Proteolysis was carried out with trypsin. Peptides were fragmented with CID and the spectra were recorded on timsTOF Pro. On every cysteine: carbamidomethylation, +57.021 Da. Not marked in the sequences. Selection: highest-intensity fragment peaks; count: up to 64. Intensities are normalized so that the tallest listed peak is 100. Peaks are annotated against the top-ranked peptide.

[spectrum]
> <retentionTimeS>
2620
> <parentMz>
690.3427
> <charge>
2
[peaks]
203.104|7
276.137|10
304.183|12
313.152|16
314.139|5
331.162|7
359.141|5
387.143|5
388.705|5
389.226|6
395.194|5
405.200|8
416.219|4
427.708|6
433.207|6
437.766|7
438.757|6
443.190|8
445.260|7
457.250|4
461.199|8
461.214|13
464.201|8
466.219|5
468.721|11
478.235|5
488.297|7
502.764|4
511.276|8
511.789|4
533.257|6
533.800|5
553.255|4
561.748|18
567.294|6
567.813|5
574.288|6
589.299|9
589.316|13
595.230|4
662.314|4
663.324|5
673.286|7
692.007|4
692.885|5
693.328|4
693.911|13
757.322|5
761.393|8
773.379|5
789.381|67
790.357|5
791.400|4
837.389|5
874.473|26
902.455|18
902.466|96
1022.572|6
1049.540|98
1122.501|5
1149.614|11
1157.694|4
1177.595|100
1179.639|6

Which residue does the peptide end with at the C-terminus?
The residue is serine (S).

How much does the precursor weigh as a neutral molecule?
(m/z − 1.00728) × 2 = 1378.671 Da.

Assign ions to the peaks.
y2 = 203.104, y3 = 331.162, y4 = 478.235, b2 = 304.183, b3 = 464.201, b6 = 789.381, b6++ = 395.194, b7 = 902.455, b8 = 1049.540, b9 = 1177.595, b9++ = 589.299, y3-H2O = 313.152, y3-NH3 = 314.139, y4-NH3 = 461.199, y5-NH3 = 574.288, b5-NH3 = 673.286, a7 = 874.473, internal FQ = 276.137, internal LFQ = 389.226

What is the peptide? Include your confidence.
  FRCPEVLFQPS (0.99)

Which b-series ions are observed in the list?
b2, b3, b6, b7, b8 and b9.

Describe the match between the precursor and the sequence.
Using the theoretical m/z of 690.3425, one obtains an error of +0.4 ppm.